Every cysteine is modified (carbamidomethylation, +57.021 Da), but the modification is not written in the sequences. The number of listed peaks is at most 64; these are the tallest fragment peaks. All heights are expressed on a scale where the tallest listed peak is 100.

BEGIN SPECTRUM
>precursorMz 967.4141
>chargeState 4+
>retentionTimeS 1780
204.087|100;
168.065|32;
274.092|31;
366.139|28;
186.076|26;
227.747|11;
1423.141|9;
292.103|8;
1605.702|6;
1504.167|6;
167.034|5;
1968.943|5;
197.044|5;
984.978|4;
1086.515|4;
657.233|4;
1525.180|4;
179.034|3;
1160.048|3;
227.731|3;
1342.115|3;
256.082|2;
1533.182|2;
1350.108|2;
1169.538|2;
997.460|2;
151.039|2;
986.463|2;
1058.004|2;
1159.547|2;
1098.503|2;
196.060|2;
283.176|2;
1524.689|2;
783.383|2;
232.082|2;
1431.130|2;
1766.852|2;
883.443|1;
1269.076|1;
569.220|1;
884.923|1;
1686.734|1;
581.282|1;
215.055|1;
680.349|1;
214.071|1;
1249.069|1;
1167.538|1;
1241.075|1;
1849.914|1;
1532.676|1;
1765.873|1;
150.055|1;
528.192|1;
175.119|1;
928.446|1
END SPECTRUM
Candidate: ISPGKN(+2100.76)ATGMEVGWYR [fairly confident, 90%]
Chemical formula: C159H252N28O80S; Mass error: +1.1 ppm; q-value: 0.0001; Observed mass: 3865.627 Da
Fragment assignments:
oxonium HexNAc-2H2O	168.065
y1	175.119
oxonium HexNAc-H2O	186.076
oxonium HexNAc	204.087
oxonium NeuAc-H2O	274.092
internal-PGK	283.176
oxonium NeuAc	292.103
oxonium HexHexNAc	366.139
oxonium Hex2HexNAc	528.192
y4	581.282
oxonium HexHexNAcNeuAc	657.233
y5	680.349
y14(2+)	783.383
Y0(2+)	883.443
Y1(2+)	984.978
y8	997.460
Y1+Fuc(2+)	1058.004
b11	1086.515
y9	1098.503
Y2+Fuc(2+)	1159.547
Y2+Fuc(2+) isotope	1160.048
Y3(2+)	1167.538
y10	1169.538
Y0	1765.873
Y1	1968.943

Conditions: Protease: trypsin. Fragmentation | HCD.